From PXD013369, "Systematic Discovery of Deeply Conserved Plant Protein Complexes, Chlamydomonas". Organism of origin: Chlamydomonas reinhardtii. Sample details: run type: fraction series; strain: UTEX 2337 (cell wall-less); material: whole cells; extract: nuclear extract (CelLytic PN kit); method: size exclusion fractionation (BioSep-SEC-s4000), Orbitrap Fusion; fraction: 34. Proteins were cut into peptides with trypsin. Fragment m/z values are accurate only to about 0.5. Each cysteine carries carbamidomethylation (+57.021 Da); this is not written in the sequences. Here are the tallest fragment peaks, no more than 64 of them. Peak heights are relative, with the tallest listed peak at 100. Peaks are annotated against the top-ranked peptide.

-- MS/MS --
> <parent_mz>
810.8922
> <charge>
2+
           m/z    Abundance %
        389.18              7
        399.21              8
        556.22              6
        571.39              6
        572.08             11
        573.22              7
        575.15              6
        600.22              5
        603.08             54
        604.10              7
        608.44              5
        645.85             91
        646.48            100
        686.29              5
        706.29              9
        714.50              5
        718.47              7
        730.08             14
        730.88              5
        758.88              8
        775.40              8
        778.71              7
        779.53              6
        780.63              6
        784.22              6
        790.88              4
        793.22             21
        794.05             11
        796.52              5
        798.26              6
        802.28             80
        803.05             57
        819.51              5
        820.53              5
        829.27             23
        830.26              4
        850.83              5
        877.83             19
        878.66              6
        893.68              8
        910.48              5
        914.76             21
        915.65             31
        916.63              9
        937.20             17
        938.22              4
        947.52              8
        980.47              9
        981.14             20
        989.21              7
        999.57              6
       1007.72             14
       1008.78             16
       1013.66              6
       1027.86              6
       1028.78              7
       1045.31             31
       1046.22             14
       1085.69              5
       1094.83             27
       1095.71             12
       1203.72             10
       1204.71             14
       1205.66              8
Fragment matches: 389.18 = y3 | 575.15 = y5 | 706.29 = y6 | 784.22 = b7-H2O | 819.51 = y7 | 915.65 = b8 | 916.63 = b8 13C | 947.52 = y8
Possible peptides:
1) QSEEAEKLMADTLR [0.90]
Molecular formula: C66H113N19O26S; Monoisotopic mass: 1619.7825 Da; Mass error: -7.8 ppm; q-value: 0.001; From protein: Uncharacterized protein (CHLRE_01g001100v5, A0A2K3E4N7); Species: Chlamydomonas reinhardtii